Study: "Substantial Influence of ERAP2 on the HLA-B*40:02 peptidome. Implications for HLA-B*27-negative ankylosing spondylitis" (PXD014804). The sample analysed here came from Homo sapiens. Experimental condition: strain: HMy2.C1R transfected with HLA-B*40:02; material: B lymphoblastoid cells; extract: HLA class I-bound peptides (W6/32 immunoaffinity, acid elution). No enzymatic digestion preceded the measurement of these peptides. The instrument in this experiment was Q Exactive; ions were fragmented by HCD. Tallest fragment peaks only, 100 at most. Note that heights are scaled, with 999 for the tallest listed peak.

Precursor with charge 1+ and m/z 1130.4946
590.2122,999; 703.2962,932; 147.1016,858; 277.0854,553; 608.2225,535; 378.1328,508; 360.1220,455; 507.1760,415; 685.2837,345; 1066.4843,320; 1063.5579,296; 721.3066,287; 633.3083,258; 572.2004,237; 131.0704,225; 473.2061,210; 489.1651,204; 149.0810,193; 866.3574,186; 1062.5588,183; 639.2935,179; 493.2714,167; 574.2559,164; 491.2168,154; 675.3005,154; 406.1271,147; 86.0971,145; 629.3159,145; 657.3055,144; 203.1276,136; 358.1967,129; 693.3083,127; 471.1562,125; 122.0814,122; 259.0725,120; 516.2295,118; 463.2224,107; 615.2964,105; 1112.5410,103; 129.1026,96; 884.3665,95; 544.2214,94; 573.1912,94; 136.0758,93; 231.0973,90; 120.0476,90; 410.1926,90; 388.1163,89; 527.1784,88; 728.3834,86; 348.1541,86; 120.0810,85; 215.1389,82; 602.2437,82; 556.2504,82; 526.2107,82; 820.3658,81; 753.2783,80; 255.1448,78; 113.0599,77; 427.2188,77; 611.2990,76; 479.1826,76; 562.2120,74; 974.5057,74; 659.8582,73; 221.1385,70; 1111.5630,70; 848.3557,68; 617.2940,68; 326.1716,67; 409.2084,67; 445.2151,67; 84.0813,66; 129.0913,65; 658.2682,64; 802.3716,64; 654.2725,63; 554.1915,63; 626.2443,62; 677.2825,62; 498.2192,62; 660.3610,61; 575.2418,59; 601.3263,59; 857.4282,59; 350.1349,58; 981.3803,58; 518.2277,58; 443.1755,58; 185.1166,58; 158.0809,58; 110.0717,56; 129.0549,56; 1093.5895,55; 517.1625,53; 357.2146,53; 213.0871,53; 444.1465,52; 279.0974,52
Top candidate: TEM[+15.9949]ETIYDL
Confidence: 99%
Next best: nothing close
Modifications: oxidation on M3; Theoretical neutral mass: 1129.4849 Da; Matched intensity: 37%; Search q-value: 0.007; From protein: RuvB-like 2 (RUVBL2, Q9Y230); Neutral mass: 1129.487 Da; Order taken from the database: T1-E2, D8-L9
Assignments:
590.2122 → b5-H2O
703.2962 → b6-H2O
608.2225 → b5
378.1328 → b3
507.1760 → b4
721.3066 → b6
489.1651 → b4-H2O
866.3574 → b7-H2O
491.2168 → int(M[+15.9949]ETI)
406.1271 → int(EM[+15.9949]E)
86.0971 → imm L/I
657.3055 → b6-CH4SO
693.3083 → a6
884.3665 → b7
544.2214 → b5-CH4SO
136.0758 → imm Y
231.0973 → b2
410.1926 → y3
388.1163 → int(EM[+15.9949]E-H2O)
820.3658 → b7-CH4SO
479.1826 → a4
350.1349 → a3
981.3803 → b8-H2O
443.1755 → b4-CH4SO